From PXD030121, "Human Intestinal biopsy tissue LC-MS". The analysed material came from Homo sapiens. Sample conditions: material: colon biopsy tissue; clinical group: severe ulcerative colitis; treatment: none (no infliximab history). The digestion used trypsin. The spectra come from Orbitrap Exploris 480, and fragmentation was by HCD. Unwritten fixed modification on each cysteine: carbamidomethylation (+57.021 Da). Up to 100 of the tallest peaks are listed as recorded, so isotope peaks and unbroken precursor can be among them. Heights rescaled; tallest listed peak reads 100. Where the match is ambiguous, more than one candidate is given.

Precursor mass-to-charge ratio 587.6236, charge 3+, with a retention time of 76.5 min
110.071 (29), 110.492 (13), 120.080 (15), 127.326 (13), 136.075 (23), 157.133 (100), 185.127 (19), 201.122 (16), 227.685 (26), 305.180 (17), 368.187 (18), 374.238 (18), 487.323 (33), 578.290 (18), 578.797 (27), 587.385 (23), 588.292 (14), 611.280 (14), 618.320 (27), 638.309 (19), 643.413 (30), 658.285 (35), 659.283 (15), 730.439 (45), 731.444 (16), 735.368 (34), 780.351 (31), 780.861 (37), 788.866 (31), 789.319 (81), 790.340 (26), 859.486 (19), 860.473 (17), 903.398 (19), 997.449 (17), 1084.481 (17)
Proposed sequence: AIQNLHSFDPFADASK - 90%
Elemental formula: C79H117N21O25; Monoisotopic mass: 1759.8529 Da; Precursor error: -2.3 ppm; Backbone bonds with an ion: 7 of 15; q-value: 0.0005; Taxon: Homo sapiens; Order not shown by the fragments: A1-I2, Q3-L5, F8-D9, F11-D13, A14-K16
Assignments: 110.071 (imm. H); 120.080 (imm. F); 157.133 (a2); 185.127 (b2); 305.180 (y3); 368.187 (y7^2); 611.280 (y11^2); 638.309 (y6); 735.368 (y7); 780.351 (y14-NH3^2); 788.866 (y14^2); 997.449 (y9); 1084.481 (y10)